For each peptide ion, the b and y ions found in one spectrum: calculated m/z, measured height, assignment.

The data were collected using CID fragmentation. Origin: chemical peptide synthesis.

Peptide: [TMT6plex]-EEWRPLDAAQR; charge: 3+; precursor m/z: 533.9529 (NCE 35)
• 175.1190 3% [y1+]
• 359.2128 7% [b1+]
• 374.2146 2% [y3+]
• 385.7114 4% [y7++]
• 415.7216 30% [b4++]
• 445.2518 40% [y4+]
• 463.7620 2% [y8++]
• 488.2554 54% [b2+]
• 520.7900 29% [b6++]
• 556.8016 100% [y9++]
• 560.2787 10% [y5+]
• 578.3034 64% [b7++]
• 613.8220 9% [b8++]
• 621.3229 6% [y10++]
• 649.3406 9% [b9++]
• 673.3628 3% [y6+]
• 674.3347 6% [b3+]
• 713.3698 26% [b10++]
• 770.4155 28% [y7+]

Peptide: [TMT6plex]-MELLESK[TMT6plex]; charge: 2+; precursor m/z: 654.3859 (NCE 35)
• 361.2107 32% [b1+]
• 376.2757 19% [y1+]
• 463.3078 100% [y2+]
• 490.2533 76% [b2+]
• 592.3503 62% [y3+]
• 603.3373 63% [b3+]
• 705.4344 65% [y4+]
• 716.4214 55% [b4+]
• 818.5185 66% [y5+]
• 845.4640 79% [b5+]
• 932.4960 14% [b6+]
• 947.5611 47% [y6+]

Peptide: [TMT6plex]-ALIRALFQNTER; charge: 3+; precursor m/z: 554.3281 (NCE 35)
• 175.1190 12% [y1+]
• 301.2073 4% [b1+]
• 304.1616 1% [y2+]
• 342.2419 15% [b4++]
• 377.7605 2% [b5++]
• 397.6932 1% [y6++]
• 405.2092 3% [y3+]
• 414.2914 11% [b2+]
• 434.3025 7% [b6++]
• 507.8367 11% [b7++]
• 519.2521 11% [y4+]
• 527.3754 10% [b3+]
• 571.8660 19% [b8++]
• 624.3464 3% [y10++]
• 628.8875 27% [b9++]
• 647.3107 12% [y5+]
• 679.4113 25% [b10++]
• 680.8884 8% [y11++]
• 743.9326 100% [b11++]
• 754.5137 37% [b5+]
• 794.3792 19% [y6+]
• 907.4632 5% [y7+]
• 978.5003 10% [y8+]
• 1014.6661 1% [b7+]

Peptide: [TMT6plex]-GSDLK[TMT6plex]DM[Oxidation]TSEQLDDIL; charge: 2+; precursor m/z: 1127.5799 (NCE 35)
• 489.2506 17% [b3+]
• 602.3347 3% [b4+]
• 661.8550 2% [b8++]
• 705.3710 2% [b9++]
• 769.8923 12% [b10++]
• 826.9161 3% [y12++]
• 833.9216 13% [b11++]
• 845.4251 1% [y7+]
• 883.4582 6% [y13++]
• 890.4636 7% [b12++]
• 932.4571 2% [y8+]
• 940.9717 3% [y14++]
• 947.9771 48% [b13++]
• 959.5926 6% [b5+]
• 1005.4905 100% [b14++]
• 1062.0326 31% [b15++]
• 1074.6195 35% [b6+]
• 1180.5402 2% [y10+]
• 1221.6549 2% [b7+]
• 1322.7026 2% [b8+]
• 1409.7346 1% [b9+]
• 1538.7772 3% [b10+]
• 1652.8251 1% [y12+]
• 1666.8358 1% [b11+]
• 1765.9091 6% [y13+]

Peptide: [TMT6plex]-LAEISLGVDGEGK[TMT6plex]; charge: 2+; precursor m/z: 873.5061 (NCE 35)
• 343.2543 13% [b1+]
• 376.2757 5% [y1+]
• 414.2914 13% [b2+]
• 433.2972 28% [y2+]
• 543.3340 56% [b3+]
• 562.3398 2% [y3+]
• 619.3613 100% [y4+]
• 656.4180 31% [b4+]
• 734.3882 26% [y5+]
• 743.4501 29% [b5+]
• 833.4566 9% [y6+]
• 856.5341 16% [b6+]
• 890.4781 38% [y7+]
• 913.5556 18% [b7+]
• 1003.5621 18% [y8+]
• 1012.6240 17% [b8+]
• 1090.5941 44% [y9+]
• 1127.6510 66% [b9+]
• 1184.6724 2% [b10+]
• 1203.6782 22% [y10+]
• 1313.7150 13% [b11+]
• 1332.7208 9% [y11+]
• 1370.7365 2% [b12+]
• 1403.7579 16% [y12+]

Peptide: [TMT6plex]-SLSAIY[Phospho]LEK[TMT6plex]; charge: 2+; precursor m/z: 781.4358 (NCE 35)
• 317.2022 39% [b1+]
• 376.2757 100% [y1+]
• 430.2863 62% [b2+]
• 431.2197 10% [y4++]
• 487.7617 11% [y5++]
• 505.3183 28% [y2+]
• 517.3184 62% [b3+]
• 523.2803 42% [y6++]
• 588.3555 62% [b4+]
• 618.4024 39% [y3+]
• 701.4395 79% [b5+]
• 861.4321 76% [y4+]
• 944.4692 26% [b6+]
• 974.5161 76% [y5+]
• 1045.5532 71% [y6+]
• 1057.5532 20% [b7+]
• 1132.5852 80% [y7+]
• 1186.5958 75% [b8+]
• 1245.6693 23% [y8+]

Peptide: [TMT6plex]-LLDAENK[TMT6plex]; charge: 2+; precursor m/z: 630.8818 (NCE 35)
• 343.2543 25% [b1+]
• 376.2757 18% [y1+]
• 403.2163 2% [y5++]
• 456.3383 19% [b2+]
• 490.3187 23% [y2+]
• 571.3653 100% [b3+]
• 619.3613 11% [y3+]
• 642.4024 6% [b4+]
• 690.3984 96% [y4+]
• 771.4450 17% [b5+]
• 805.4253 26% [y5+]
• 885.4879 10% [b6+]
• 918.5094 28% [y6+]

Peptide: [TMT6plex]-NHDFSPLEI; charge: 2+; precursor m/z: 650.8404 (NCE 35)
• 415.7034 2% [b5++]
• 464.2297 3% [b6++]
• 471.2813 12% [y4+]
• 481.2720 1% [b2+]
• 520.7718 13% [b7++]
• 558.3134 5% [y5+]
• 585.2931 100% [b8++]
• 596.2990 3% [b3+]
• 743.3674 8% [b4+]
• 830.3994 24% [b5+]
• 1040.5363 3% [b7+]

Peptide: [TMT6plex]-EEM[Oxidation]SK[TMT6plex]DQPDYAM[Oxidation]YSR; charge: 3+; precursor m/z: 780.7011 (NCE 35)
• 597.8075 100% [b6++]
• 661.8367 33% [b7++]
• 767.8766 33% [b9++]
• 806.3502 50% [y6+]
• 926.9240 17% [y13++]
• 1018.4299 17% [y8+]
• 1083.4922 17% [b14++]
• 1146.4884 50% [y9+]

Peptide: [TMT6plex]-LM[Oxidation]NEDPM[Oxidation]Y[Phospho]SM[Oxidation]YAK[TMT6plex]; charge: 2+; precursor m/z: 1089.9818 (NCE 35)
• 343.2543 2% [b1+]
• 376.2757 7% [y1+]
• 447.3128 4% [y2+]
• 490.2897 2% [b2+]
• 604.3326 3% [b3+]
• 610.3762 3% [y3+]
• 733.3752 11% [b4+]
• 757.4116 2% [y4+]
• 844.4436 3% [y5+]
• 848.4022 100% [b5+]
• 945.4549 3% [b6+]
• 1234.5087 3% [y7+]
• 1331.5614 69% [y8+]
• 1335.5200 2% [b8+]
• 1446.5884 8% [y9+]
• 1689.6740 1% [y11+]
• 1732.6508 1% [b11+]
• 1803.6879 3% [b12+]

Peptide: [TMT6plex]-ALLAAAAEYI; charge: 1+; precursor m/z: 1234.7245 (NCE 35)
• 414.2914 9% [b2+]
• 527.3754 22% [b3+]
• 598.4125 33% [b4+]
• 669.4497 42% [b5+]
• 740.4868 54% [b6+]
• 811.5239 50% [b7+]
• 940.5665 100% [b8+]
• 1103.6299 49% [b9+]